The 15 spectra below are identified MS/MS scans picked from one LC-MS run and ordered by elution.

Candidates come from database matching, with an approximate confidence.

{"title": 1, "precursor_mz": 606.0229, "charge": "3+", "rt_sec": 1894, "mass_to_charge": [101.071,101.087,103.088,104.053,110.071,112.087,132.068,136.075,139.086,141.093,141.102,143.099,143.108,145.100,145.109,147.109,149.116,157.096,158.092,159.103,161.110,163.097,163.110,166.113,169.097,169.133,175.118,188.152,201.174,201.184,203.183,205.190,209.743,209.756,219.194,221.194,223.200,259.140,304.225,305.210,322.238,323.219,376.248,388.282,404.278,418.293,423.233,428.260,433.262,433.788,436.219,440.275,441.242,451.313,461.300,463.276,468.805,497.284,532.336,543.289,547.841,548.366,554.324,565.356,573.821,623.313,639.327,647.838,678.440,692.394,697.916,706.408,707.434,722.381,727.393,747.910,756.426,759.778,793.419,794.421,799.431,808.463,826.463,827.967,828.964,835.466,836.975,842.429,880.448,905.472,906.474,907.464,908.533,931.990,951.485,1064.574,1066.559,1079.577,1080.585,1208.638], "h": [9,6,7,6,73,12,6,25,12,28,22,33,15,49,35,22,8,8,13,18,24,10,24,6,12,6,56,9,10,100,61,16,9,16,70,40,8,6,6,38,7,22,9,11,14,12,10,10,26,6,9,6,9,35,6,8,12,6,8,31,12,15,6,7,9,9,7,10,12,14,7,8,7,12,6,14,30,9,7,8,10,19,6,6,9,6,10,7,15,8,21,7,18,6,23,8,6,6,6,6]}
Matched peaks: 175.12 y(1), 423.23 y(3), 623.31 y(5), 722.38 y(6), 793.42 y(7), 880.45 y(8), 951.49 y(9), 692.39 y(10)^2+, 468.81 b(3)^2+, 547.84 b(5)^2+, 158.09 y(1)-17, 259.14 y(2)-17, 908.53 prec^2+, 101.07 immonium Q, 112.09 immonium R-17, 305.21 cleaved tag
Potential peptides:
1. [+304.2054]-QK[+304.2054]ASAVAEFTR (0.90)

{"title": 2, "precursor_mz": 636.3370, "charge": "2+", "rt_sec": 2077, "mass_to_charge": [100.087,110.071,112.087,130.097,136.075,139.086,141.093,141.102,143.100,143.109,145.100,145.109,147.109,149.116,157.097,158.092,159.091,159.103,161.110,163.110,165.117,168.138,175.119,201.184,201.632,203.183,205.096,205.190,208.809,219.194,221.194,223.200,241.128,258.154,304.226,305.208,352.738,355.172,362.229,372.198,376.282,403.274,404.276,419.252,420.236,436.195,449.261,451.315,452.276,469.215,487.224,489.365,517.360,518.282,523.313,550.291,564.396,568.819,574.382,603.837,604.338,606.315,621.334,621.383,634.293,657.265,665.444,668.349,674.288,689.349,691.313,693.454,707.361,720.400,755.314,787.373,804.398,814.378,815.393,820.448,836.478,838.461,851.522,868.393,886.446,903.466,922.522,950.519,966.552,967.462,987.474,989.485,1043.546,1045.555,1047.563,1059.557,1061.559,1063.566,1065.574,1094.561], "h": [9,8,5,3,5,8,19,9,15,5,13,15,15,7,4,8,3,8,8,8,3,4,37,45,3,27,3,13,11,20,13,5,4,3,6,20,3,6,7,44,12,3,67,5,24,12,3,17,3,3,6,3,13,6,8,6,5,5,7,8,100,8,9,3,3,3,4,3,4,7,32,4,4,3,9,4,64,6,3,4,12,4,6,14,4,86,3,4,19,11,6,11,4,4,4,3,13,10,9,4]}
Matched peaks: 175.12 y(1), 436.20 y(3), 755.31 y(6), 868.39 y(7), 404.28 b(1), 517.36 b(2), 574.38 b(3), 836.48 b(5), 950.52 b(6), 158.09 y(1)-17, 258.15 y(2)-64, 372.20 y(3)-64, 487.22 y(4)-64, 634.29 y(5)-64, 691.31 y(6)-64, 804.40 y(7)-64, 376.28 a(1), 489.37 a(2), 922.52 a(6), 604.34 prec-64^2+, 112.09 immonium R-17
Potential peptides:
1. [+304.2054]-VIGFDNM[+15.9949]R (0.99)

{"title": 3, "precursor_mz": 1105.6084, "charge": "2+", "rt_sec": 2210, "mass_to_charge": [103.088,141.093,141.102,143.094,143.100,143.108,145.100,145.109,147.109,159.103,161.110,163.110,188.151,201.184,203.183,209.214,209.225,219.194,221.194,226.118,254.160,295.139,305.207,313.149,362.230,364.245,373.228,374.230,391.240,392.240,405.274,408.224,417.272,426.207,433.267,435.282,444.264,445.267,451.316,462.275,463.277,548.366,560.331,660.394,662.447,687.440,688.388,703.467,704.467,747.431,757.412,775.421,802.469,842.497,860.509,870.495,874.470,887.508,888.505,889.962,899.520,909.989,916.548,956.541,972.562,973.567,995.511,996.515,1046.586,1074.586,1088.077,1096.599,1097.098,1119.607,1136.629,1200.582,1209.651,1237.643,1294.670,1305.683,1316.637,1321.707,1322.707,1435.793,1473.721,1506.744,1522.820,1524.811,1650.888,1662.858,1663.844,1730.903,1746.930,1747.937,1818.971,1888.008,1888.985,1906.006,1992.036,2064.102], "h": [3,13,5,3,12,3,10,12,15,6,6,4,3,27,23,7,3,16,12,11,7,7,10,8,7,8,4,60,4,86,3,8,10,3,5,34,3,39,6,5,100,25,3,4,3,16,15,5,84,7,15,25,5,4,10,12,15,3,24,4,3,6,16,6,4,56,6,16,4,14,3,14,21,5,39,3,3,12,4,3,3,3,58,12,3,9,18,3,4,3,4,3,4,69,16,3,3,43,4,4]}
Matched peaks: 451.32 y(1), 548.37 y(2), 704.47 y(3), 916.55 y(5), 973.57 y(6), 1136.63 y(7), 1322.71 y(8), 1435.79 y(9), 1522.82 y(10), 1650.89 y(11), 1747.94 y(12), 874.47 y(12)^2+, 1818.97 y(13), 909.99 y(13)^2+, 392.24 b(1), 463.28 b(2), 560.33 b(3), 688.39 b(4), 775.42 b(5), 888.51 b(6), 1074.59 b(7), 1237.64 b(8), 1294.67 b(9), 1506.74 b(11), 1662.86 b(12), 687.44 y(3)-17, 802.47 y(4)-17, 899.52 y(5)-17, 956.54 y(6)-17, 1119.61 y(7)-17, 1305.68 y(8)-17, 1730.90 y(12)-17, 445.27 b(2)-18, 757.41 b(5)-18, 870.50 b(6)-18, 364.25 a(1), 435.28 a(2), 660.39 a(4), 747.43 a(5), 860.51 a(6), 1046.59 a(7), 1209.65 a(8), 1096.60 prec-18^2+, 1097.10 prec-17^2+, 226.12 PQ internal, 254.16 RP internal, 295.14 PQS-18 internal, 313.15 PQS internal, 426.21 GPDR internal
Potential peptides:
1. [+304.2054]-SAPQSIWYGPDRPK[+304.2054] (0.99)

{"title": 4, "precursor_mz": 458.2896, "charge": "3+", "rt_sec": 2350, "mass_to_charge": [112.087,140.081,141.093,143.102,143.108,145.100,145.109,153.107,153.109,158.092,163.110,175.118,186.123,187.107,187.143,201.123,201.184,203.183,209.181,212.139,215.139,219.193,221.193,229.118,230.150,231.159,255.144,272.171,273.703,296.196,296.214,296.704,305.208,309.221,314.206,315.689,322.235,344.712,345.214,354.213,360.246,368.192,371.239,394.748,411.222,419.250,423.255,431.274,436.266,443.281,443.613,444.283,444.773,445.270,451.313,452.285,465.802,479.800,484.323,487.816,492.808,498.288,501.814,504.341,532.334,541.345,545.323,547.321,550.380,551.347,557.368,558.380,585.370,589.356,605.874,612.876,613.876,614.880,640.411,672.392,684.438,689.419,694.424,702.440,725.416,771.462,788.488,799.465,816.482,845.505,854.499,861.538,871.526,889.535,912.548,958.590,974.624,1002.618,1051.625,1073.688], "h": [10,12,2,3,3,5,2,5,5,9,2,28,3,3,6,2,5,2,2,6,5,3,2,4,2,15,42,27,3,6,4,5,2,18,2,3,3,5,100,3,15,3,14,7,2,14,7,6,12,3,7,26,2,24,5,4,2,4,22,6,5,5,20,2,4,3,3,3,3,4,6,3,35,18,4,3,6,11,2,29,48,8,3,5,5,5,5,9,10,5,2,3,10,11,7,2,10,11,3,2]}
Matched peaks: 175.12 y(1), 272.17 y(2), 371.24 y(3), 186.12 y(3)^2+, 484.32 y(4), 585.37 y(5), 684.44 y(6), 799.47 y(7), 912.55 y(8), 231.16 b(1)^2+, 689.42 b(3), 345.21 b(3)^2+, 788.49 b(4), 394.75 b(4)^2+, 889.54 b(5), 445.27 b(5)^2+, 1002.62 b(6), 501.81 b(6)^2+, 551.35 b(7)^2+, 158.09 y(1)-17, 255.14 y(2)-17, 354.21 y(3)-17, 557.37 b(2)-17, 672.39 b(3)-17, 771.46 b(4)-17, 871.53 b(5)-18, 436.27 b(5)-18^2+, 492.81 b(6)-18^2+, 861.54 a(5), 974.62 a(6), 452.29 prec-18^3+, 187.14 TL-28 internal, 201.12 VT internal, 215.14 TL internal, 229.12 LD internal, 296.20 VTL-18 internal, 314.21 VTL internal, 112.09 immonium R-17
Potential peptides:
1. [+304.2054]-RLDVTLVPR (0.99)

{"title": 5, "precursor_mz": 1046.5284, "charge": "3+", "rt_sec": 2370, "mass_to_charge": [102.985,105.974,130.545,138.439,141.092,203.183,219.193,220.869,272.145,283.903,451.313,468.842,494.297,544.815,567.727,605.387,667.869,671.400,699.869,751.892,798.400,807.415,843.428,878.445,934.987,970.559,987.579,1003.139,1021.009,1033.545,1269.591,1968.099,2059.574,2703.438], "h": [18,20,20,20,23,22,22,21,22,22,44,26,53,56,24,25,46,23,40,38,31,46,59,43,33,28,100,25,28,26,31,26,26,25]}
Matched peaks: 451.31 y(1), 1269.59 y(9), 987.58 b(6), 494.30 b(6)^2+, 544.82 b(7)^2+, 699.87 b(9)^2+, 807.42 b(11)^2+, 878.45 b(13)^2+, 934.99 b(14)^2+, 1021.01 b(16)^2+, 605.39 y(3)-64, 1033.55 y(7)-64, 970.56 b(6)-17, 798.40 b(11)-18^2+
Potential peptides:
1. [+304.2054]-RVQLADTYM[+15.9949]SQAALGDANQDAM[+15.9949]K[+304.2054] (0.90)

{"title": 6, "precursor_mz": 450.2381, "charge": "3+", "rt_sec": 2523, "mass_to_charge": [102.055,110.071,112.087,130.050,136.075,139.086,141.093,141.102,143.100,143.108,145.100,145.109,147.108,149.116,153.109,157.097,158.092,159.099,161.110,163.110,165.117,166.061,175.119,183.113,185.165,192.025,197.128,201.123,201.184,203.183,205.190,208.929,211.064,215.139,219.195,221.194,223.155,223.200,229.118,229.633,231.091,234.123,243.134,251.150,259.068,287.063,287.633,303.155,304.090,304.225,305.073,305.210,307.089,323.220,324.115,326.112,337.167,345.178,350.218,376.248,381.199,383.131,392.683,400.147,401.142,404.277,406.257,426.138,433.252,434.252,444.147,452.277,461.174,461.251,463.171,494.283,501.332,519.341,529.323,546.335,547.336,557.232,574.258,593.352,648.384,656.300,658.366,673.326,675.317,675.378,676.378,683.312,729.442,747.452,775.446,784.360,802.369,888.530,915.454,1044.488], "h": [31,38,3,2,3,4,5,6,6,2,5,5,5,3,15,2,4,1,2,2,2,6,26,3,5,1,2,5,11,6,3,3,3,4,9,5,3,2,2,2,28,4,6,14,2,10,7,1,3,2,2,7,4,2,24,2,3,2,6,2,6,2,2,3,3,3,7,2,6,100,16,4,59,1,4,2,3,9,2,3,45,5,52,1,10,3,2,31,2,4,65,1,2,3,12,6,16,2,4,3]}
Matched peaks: 175.12 y(1), 324.12 y(2), 461.17 y(3), 231.09 y(3)^2+, 574.26 y(4), 287.63 y(4)^2+, 673.33 y(5), 337.17 y(5)^2+, 802.37 y(6), 915.45 y(7), 434.25 b(1), 547.34 b(2), 676.38 b(3), 775.45 b(4), 888.53 b(5), 158.09 y(1)-17, 307.09 y(2)-17, 444.15 y(3)-17, 557.23 y(4)-17, 656.30 y(5)-17, 784.36 y(6)-18, 392.68 y(6)-18^2+, 529.32 b(2)-18, 658.37 b(3)-18, 406.26 a(1), 519.34 a(2), 648.38 a(3), 747.45 a(4), 201.12 EV-28 internal, 215.14 LE-28 internal, 223.16 IH-28 internal, 229.12 EV internal, 243.13 LE internal, 251.15 IH internal, 259.07 HC[+45.9877]-28 internal, 287.06 HC[+45.9877] internal, 350.22 VIH internal, 400.15 IHC[+45.9877] internal, 102.06 immonium E, 110.07 immonium H, 112.09 immonium R-17, 305.21 cleaved tag
Potential peptides:
1. [+304.2054]-ELEVIHC[+45.9877]R (0.99)

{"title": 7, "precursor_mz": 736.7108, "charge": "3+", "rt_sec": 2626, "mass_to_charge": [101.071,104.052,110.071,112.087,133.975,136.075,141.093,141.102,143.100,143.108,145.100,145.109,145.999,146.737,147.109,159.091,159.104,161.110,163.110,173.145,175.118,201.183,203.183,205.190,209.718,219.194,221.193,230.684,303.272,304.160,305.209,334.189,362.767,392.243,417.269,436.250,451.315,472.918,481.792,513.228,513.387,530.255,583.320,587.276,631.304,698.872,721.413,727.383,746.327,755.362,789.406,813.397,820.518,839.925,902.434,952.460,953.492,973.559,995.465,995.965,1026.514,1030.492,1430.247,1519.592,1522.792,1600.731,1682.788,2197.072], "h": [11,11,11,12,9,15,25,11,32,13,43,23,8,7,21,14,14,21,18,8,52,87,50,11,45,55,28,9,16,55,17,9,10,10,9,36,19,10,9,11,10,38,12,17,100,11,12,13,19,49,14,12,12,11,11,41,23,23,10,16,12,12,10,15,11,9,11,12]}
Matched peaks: 175.12 y(1), 304.16 y(2), 530.26 y(4), 631.30 y(5), 746.33 y(6), 727.38 y(9)^2+, 813.40 y(11)^2+, 436.25 b(1), 583.32 b(2), 755.36 b(4), 902.43 b(5), 1030.49 b(6), 789.41 b(8)^2+, 839.93 b(9)^2+, 513.23 y(4)-17, 101.07 immonium Q, 104.05 immonium M, 112.09 immonium R-17, 305.21 cleaved tag
Potential peptides:
1. [+304.2054]-MFGDFQK[+304.2054]DTPEER (0.99)

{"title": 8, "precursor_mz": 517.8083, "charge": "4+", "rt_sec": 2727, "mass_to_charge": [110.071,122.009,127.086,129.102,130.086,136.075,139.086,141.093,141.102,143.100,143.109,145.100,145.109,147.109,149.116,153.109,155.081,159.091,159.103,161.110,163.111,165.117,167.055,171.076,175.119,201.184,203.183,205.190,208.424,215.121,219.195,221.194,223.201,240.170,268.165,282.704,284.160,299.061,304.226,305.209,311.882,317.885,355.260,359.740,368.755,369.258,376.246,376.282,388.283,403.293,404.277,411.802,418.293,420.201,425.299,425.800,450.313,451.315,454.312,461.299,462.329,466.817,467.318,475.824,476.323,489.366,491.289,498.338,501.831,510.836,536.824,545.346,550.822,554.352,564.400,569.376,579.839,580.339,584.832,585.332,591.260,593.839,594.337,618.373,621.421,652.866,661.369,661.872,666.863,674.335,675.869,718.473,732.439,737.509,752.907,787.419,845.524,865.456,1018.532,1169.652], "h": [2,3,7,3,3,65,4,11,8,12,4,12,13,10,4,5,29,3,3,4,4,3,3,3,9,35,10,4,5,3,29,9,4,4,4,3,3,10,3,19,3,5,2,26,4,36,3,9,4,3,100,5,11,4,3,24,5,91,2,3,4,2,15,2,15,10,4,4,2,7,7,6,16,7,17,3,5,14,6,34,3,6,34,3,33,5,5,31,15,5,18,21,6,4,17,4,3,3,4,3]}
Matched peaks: 451.32 y(1), 564.40 y(2), 282.70 y(2)^2+, 621.42 y(3), 718.47 y(4), 359.74 y(4)^2+, 737.51 b(1), 369.26 b(1)^2+, 425.80 b(2)^2+, 476.32 b(3)^2+, 550.82 b(4)^2+, 594.34 b(5)^2+, 675.87 b(6)^2+, 752.91 b(8)^2+, 467.32 b(3)-18^2+, 1169.65 b(5)-18, 585.33 b(5)-18^2+, 666.86 b(6)-18^2+, 127.09 PG-28 internal, 155.08 PG internal, 268.17 PGI internal, 136.08 immonium Y, 305.21 cleaved tag
Potential peptides:
1. [+304.2054]-K[+304.2054]LTC[+45.9877]SYPGIK[+304.2054] (0.99)

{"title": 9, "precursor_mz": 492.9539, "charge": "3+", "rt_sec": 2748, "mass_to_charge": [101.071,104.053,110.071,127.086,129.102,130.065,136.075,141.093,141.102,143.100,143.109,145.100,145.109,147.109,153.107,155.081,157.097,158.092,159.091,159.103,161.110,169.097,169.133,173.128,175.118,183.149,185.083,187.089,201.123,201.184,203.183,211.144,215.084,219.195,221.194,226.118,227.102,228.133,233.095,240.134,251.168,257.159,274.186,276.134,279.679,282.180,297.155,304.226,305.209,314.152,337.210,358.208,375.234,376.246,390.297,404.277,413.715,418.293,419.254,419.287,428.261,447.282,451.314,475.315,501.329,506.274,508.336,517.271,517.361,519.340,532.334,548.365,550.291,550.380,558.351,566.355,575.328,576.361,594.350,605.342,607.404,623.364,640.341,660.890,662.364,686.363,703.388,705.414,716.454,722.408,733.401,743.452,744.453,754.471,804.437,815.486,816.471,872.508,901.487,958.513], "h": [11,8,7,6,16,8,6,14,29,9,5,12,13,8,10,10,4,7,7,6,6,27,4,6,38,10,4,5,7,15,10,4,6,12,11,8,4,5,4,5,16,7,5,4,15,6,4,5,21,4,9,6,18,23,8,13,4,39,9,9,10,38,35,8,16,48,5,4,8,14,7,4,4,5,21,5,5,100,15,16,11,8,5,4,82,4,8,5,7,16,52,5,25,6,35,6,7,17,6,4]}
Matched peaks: 175.12 y(1), 274.19 y(2), 375.23 y(3), 506.27 y(4), 605.34 y(5), 662.36 y(6), 733.40 y(7), 804.44 y(8), 901.49 y(9), 958.51 y(10), 418.29 b(1), 519.34 b(2), 576.36 b(3), 744.45 b(5), 815.49 b(6), 872.51 b(7), 158.09 y(1)-17, 257.16 y(2)-17, 358.21 y(3)-17, 501.33 b(2)-18, 558.35 b(3)-18, 390.30 a(1), 548.37 a(3), 716.45 a(5), 127.09 GP-28 internal, 129.10 GV-28 internal, 141.10 PA-28 internal, 155.08 GP internal, 157.10 GV internal, 169.10 PA internal, 173.13 TV-28 internal, 201.12 TV internal, 215.08 MT-18 internal, 226.12 GPA internal, 228.13 AGV internal, 233.10 MT internal, 240.13 PAA internal, 297.16 GPAA internal, 104.05 immonium M, 305.21 cleaved tag
Potential peptides:
1. [+304.2054]-LTGPAAGVMTVR (0.99)

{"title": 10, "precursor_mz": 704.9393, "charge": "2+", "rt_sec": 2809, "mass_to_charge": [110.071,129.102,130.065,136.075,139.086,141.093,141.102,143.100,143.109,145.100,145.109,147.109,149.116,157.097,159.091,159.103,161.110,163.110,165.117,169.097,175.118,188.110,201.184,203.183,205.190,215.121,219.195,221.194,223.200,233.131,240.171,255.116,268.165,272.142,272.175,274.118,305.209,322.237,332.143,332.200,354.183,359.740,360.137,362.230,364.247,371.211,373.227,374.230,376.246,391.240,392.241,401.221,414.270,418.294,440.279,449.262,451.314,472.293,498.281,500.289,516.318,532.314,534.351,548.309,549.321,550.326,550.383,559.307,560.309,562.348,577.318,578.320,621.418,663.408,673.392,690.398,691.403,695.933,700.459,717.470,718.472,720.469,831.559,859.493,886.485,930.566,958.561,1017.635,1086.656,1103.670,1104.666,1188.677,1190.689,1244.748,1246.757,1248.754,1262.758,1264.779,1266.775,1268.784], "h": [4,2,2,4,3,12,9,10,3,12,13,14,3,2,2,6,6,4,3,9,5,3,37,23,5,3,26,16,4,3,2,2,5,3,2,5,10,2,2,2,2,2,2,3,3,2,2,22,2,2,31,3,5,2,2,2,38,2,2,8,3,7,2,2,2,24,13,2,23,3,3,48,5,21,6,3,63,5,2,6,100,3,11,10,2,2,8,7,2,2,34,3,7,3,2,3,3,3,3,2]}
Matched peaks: 451.31 y(1), 550.38 y(2), 621.42 y(3), 718.47 y(4), 359.74 y(4)^2+, 831.56 y(5), 1017.64 y(6), 392.24 b(1), 578.32 b(2), 691.40 b(3), 859.49 b(5), 958.56 b(6), 700.46 y(4)-18, 560.31 b(2)-18, 673.39 b(3)-18, 364.25 a(1), 550.33 a(2), 663.41 a(3), 930.57 a(6), 695.93 prec-18^2+, 141.10 PA-28 internal, 169.10 PA internal, 268.17 PAV internal, 159.09 immonium W, 305.21 cleaved tag
Potential peptides:
1. [+304.2054]-SWIPAVK[+304.2054] (0.98)

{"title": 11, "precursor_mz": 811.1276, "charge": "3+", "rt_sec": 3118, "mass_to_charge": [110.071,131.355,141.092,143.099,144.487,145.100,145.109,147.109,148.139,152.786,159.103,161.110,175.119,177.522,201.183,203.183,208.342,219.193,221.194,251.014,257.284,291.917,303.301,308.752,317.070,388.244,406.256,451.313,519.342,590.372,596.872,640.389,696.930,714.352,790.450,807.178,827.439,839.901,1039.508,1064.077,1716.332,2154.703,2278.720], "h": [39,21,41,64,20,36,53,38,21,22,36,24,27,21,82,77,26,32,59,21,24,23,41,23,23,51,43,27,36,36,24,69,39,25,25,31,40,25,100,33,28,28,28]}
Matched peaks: 451.31 y(1), 714.35 y(3), 827.44 y(4), 1039.51 y(6), 406.26 b(1), 519.34 b(2), 590.37 b(3), 640.39 b(6)^2+, 696.93 b(7)^2+
Potential peptides:
1. [+304.2054]-TIAQEK[+304.2054]LPDLNC[+45.9877]K[+304.2054] (0.99)

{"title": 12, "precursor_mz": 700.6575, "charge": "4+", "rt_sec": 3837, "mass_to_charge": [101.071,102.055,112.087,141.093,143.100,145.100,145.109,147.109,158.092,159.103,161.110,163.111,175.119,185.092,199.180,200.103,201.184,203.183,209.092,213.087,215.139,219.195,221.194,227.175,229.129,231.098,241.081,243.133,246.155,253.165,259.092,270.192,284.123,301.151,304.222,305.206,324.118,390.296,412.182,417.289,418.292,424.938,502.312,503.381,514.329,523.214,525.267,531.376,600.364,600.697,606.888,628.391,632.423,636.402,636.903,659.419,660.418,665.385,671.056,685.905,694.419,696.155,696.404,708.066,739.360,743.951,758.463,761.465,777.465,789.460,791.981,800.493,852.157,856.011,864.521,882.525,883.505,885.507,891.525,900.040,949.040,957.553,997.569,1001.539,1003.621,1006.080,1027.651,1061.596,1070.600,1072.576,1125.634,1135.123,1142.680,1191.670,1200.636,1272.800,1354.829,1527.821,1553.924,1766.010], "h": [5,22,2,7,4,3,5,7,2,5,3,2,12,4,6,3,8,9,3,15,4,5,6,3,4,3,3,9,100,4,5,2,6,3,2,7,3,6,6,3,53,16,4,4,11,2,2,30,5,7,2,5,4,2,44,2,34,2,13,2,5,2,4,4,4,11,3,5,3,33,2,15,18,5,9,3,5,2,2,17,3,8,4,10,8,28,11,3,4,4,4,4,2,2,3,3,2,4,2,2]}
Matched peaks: 175.12 y(1), 246.16 y(2), 1003.62 y(6), 502.31 y(6)^2+, 1272.80 y(8), 636.90 y(8)^2+, 424.94 y(8)^3+, 694.42 y(9)^2+, 743.95 y(10)^2+, 800.49 y(11)^2+, 864.52 y(12)^2+, 900.04 y(13)^2+, 600.36 y(13)^3+, 957.55 y(14)^2+, 1006.08 y(15)^2+, 671.06 y(15)^3+, 1070.60 y(16)^2+, 1135.12 y(17)^2+, 1191.67 y(18)^2+, 418.29 b(1), 531.38 b(2), 660.42 b(3), 789.46 b(4), 1001.54 b(6), 1072.58 b(7), 1200.64 b(8), 1527.82 b(11), 852.16 b(17)^3+, 158.09 y(1)-17, 229.13 y(2)-17, 1142.68 y(7)-17, 628.39 y(8)-17^2+, 685.91 y(9)-17^2+, 791.98 y(11)-17^2+, 856.01 y(12)-17^2+, 891.53 y(13)-17^2+, 949.04 y(14)-17^2+, 997.57 y(15)-17^2+, 1061.60 y(16)-18^2+, 390.30 a(1), 503.38 a(2), 632.42 a(3), 761.47 a(4), 696.16 prec-18^4+, 696.40 prec-17^4+, 185.09 PD-28 internal, 200.10 AQ internal, 213.09 PD internal, 215.14 LE-28 internal, 231.10 EE-28 internal, 241.08 EE-18 internal, 243.13 LE internal, 259.09 EE internal, 270.19 IR internal, 284.12 PDA internal, 412.18 PDAQ internal, 525.27 PDAQL internal, 758.46 PLK[+304.2054]D internal, 101.07 immonium Q, 102.06 immonium E, 112.09 immonium R-17, 600.70 y(13)^3+ isotope
Potential peptides:
1. [+304.2054]-LLEEPDAQLVDIRPLK[+304.2054]DAR (0.99)

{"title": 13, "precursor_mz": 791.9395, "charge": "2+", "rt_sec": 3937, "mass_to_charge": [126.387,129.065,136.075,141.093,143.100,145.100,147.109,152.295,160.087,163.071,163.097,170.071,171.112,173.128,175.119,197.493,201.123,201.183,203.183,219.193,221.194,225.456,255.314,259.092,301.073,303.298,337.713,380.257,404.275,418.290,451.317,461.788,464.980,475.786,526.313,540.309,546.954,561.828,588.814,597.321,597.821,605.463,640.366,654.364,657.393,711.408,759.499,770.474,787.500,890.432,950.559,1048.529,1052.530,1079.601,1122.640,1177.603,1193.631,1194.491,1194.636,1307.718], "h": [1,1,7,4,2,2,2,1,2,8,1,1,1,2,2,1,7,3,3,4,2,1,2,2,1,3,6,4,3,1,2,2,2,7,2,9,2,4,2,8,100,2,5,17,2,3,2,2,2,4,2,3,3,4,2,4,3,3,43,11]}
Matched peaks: 163.07 y(2), 404.28 b(1), 787.50 b(4), 950.56 b(5), 475.79 b(5)^2+, 1079.60 b(6), 540.31 b(6)^2+, 1194.64 b(7), 597.82 b(7)^2+, 1307.72 b(8), 654.36 b(8)^2+, 657.39 b(3)-17, 770.47 b(4)-17, 1177.60 b(7)-17, 588.81 b(7)-18^2+, 173.13 IS-28 internal, 201.12 IS internal, 136.08 immonium Y
Potential peptides:
1. [+304.2054]-VRNIYEDIISG (0.99)

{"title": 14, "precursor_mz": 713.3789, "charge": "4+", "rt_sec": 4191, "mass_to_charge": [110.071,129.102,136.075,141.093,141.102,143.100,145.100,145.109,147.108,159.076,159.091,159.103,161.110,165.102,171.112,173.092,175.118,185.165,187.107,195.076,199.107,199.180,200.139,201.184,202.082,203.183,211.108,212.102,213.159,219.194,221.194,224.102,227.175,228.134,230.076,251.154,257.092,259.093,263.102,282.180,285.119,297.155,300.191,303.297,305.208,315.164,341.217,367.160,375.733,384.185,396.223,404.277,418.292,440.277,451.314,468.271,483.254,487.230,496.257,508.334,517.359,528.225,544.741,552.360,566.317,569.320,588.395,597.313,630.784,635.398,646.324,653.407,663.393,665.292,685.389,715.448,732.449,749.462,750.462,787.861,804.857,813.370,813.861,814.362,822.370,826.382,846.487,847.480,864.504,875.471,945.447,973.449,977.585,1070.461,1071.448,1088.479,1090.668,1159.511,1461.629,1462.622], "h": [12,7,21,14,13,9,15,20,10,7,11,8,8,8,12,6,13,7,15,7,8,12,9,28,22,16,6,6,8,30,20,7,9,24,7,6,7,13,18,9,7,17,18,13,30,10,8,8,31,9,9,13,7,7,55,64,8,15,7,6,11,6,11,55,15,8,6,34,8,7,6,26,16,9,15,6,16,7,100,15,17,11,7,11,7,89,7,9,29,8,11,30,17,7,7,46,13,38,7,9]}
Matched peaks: 451.31 y(1), 552.36 y(2), 653.41 y(3), 750.46 y(4), 375.73 y(4)^2+, 864.50 y(5), 977.59 y(6), 1090.67 y(7), 846.49 y(13)^2+, 468.27 b(1), 597.31 b(2), 826.38 b(4), 973.45 b(5), 1088.48 b(6), 1159.51 b(7), 1461.63 b(10), 635.40 y(3)-18, 732.45 y(4)-18, 847.48 y(5)-17, 1070.46 b(6)-18, 1071.45 b(6)-17, 440.28 a(1), 569.32 a(2), 945.45 a(5), 171.11 PT-28 internal, 173.09 AT internal, 185.17 VI-28 internal, 187.11 SV internal, 199.11 PT internal, 199.18 II-28 internal, 200.14 NL-28 internal, 202.08 SN internal, 212.10 NP internal, 213.16 VI internal, 227.18 II internal, 228.13 NL internal, 230.08 DN internal, 263.10 FD internal, 282.18 LSV-18 internal, 297.16 SNL-18 internal, 300.19 LSV internal, 315.16 SNL internal, 341.22 IIN internal, 136.08 immonium Y, 305.21 cleaved tag, 1462.62 b(10) isotope
Potential peptides:
1. [+304.2054]-YEDNFDATSNLSVIINPTTK[+304.2054] (0.99)

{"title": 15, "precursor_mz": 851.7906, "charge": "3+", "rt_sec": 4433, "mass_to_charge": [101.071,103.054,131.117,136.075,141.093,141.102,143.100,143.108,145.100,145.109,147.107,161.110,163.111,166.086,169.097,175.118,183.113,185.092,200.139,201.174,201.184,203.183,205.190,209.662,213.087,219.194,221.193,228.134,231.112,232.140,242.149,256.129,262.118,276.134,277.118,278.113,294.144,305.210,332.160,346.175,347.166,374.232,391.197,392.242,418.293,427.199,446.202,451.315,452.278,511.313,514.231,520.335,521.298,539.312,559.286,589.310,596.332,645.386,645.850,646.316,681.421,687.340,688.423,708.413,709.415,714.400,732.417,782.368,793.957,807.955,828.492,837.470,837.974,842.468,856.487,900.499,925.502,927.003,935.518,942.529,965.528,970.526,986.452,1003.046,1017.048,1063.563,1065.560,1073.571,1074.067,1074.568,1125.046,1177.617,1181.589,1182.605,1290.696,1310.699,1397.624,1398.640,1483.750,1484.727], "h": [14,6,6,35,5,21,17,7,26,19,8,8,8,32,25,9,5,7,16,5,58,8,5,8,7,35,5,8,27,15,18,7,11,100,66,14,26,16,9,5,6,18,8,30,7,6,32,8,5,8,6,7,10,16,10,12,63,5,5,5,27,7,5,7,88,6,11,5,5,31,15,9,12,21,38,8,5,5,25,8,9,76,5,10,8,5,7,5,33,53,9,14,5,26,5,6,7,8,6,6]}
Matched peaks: 166.09 y(1), 294.14 y(2), 392.24 b(1), 539.31 b(2), 596.33 b(3), 709.42 b(4), 856.49 b(5), 970.53 b(6), 1182.61 b(8), 807.96 b(9)^2+, 935.52 b(12)^2+, 1017.05 b(13)^2+, 1074.07 b(14)^2+, 276.13 y(2)-18, 277.12 y(2)-17, 521.30 b(2)-18, 842.47 b(10)-18^2+, 927.00 b(12)-17^2+, 1065.56 b(14)-17^2+, 511.31 a(2), 681.42 a(4), 828.49 a(5), 942.53 a(6), 256.13 SPA internal, 332.16 PAY internal, 391.20 YNI internal, 446.20 PAYN internal, 559.29 PAYNI internal, 645.39 PDK[+304.2054] internal, 687.34 PAYNIQ internal, 688.42 K[+304.2054]SPA internal, 732.42 PDK[+304.2054]S internal, 101.07 immonium Q, 136.08 immonium Y, 305.21 cleaved tag, 1074.57 b(14)^2+ isotope
Potential peptides:
1. [+304.2054]-SFGLFNPDK[+304.2054]SPAYNIQF (0.99)

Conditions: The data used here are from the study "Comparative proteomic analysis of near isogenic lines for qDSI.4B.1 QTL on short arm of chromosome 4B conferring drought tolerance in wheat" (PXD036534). The sample is from Triticum aestivum. Sample conditions: strain: near-isogenic line pair qDSI.4B.1-8; material: flag leaf; time: 7 days after anthesis; fraction: 8. The peptides come from proteins digested with trypsin. Instrument of acquisition: Q Exactive HF.